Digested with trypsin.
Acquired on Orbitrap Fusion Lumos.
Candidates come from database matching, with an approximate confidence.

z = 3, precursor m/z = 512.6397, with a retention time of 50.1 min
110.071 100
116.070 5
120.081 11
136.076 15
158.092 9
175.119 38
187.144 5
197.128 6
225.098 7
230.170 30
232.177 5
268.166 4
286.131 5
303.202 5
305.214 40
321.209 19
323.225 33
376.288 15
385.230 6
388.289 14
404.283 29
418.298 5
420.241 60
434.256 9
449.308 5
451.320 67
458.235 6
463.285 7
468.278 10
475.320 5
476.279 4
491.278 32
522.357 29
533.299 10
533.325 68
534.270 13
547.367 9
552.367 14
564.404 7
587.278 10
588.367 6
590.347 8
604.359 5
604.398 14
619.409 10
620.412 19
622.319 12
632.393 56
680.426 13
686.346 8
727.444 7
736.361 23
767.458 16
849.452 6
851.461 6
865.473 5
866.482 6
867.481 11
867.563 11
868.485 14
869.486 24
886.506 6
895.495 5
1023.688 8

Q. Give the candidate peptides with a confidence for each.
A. [+304.2071]-N[+0.9840]LVHSGATK[+304.2071]
Confidence: very strong

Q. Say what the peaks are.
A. 110.071: Imm-H; 225.098: int. HS; 303.202: y3-H2O^2; 305.214: tag ion; 385.230: b4^2; 420.241: b1; 451.320: y1; 533.325: b2; 552.367: y2; 604.398: a3; 632.393: b3; 680.426: y4; 767.458: y5; 886.506: y6-H2O; 895.495: b6-H2O